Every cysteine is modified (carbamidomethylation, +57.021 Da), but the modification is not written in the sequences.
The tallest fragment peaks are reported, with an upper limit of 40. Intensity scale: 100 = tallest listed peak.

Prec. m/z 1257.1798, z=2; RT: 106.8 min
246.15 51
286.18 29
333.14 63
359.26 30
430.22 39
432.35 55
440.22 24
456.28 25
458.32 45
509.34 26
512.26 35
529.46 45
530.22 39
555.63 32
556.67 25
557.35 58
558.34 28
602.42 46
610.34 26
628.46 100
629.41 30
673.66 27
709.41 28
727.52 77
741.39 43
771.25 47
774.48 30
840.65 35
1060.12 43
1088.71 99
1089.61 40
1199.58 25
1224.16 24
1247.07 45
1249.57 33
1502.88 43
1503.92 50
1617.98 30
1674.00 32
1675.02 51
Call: VGDWVVAIGNPFGLGGTVTAGIVSAR, probability 0.98
Intensity explained: 56%; Bond coverage: 12 of 25; Neutral mass: 2512.345 Da; Order taken from the database: V1-W4, V6-A7, G9-N10, P11-L14, G15-V18, G21-I22, A25-R26
Explained peaks:
- y2, 246.15
- y3, 333.14
- y4, 432.35
- b4-H2O, 440.22
- b4, 458.32
- b5, 557.35
- b5 13C, 558.34
- y6, 602.42
- a6, 628.46
- y7, 673.66
- b7-H2O, 709.41
- b7, 727.52
- y8, 774.48
- b8, 840.65
- y12, 1088.71
- y12 13C, 1089.61
- y16, 1502.88
- y16 13C, 1503.92
- y18, 1674.00

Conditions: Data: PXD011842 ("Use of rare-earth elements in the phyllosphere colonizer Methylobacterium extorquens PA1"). The sample is from Methylorubrum extorquens PA1. Protein cleavage by trypsin. The mass spectrometer used was Orbitrap Fusion, with HCD as the fragmentation method. Fragment m/z values are accurate only to about 0.5.